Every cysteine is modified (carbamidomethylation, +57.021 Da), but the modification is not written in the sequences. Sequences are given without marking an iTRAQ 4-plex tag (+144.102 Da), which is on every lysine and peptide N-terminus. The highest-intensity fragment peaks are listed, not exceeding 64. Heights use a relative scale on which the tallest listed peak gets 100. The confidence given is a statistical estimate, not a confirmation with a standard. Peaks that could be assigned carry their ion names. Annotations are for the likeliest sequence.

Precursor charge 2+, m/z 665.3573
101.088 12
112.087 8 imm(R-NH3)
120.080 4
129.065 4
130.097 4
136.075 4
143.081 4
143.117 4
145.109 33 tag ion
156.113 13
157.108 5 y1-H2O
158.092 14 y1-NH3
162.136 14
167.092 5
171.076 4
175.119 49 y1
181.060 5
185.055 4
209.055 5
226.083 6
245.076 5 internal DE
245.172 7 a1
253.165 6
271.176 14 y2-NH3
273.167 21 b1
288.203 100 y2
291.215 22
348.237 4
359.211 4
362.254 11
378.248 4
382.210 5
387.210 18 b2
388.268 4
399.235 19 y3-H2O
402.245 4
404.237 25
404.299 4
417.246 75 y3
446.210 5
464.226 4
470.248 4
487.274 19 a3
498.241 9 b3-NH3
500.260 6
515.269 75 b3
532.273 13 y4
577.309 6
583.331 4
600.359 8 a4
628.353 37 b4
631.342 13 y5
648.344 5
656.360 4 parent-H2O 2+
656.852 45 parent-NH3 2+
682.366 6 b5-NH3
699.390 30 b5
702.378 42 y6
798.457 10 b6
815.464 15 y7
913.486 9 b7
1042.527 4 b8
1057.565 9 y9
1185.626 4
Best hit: QNQIAVDEIR (prob. 90%)
Mods: only the fixed ones; Monoisotopic mass: 1328.7170 Da; Share of listed intensity explained: 76%; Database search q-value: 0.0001; Protein's organism: Homo sapiens

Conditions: The biological source of the sample is Homo sapiens. Recorded for this sample: material: brain vessel tissue; groups in itraq mix: control and three intracranial aneurysm subgroups (pooled). The peptides come from proteins digested with trypsin. Acquisition details: instrument LTQ Orbitrap, fragmentation HCD.